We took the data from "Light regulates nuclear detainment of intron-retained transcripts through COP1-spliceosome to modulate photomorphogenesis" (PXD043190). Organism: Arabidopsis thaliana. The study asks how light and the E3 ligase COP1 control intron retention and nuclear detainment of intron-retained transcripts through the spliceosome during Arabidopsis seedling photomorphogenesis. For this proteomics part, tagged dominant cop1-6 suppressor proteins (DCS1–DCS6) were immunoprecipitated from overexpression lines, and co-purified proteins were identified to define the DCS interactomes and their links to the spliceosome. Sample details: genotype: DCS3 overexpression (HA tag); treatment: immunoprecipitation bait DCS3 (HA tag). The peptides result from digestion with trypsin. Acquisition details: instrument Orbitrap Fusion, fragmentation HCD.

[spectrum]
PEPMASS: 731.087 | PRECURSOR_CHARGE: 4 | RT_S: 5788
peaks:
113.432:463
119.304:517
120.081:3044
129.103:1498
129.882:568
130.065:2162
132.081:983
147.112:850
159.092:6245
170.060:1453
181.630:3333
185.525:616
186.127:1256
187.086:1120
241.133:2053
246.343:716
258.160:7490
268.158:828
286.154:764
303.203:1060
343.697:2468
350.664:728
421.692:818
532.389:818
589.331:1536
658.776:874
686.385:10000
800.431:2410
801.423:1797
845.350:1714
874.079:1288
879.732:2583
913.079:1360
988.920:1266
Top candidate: WVGDGWDKWGDKWDENFNPSAQGVK (prob. 90%)
Intensity explained: 56%
Bonds covered: 6 of 24
Neutral mass: 2920.319 Da
Residues the ladder does not order: W1-V2, G3-F17, S20-Q22, G23-V24
Matched peaks:
| m/z | ion |
|---|---|
| 120.081 | imm. F |
| 129.103 | y1-H2O |
| 147.112 | y1 |
| 159.092 | imm. W |
| 258.160 | a2 |
| 286.154 | b2 |
| 303.203 | y3 |
| 343.697 | y7^2 |
| 589.331 | y6 |
| 686.385 | y7 |
| 800.431 | y8 |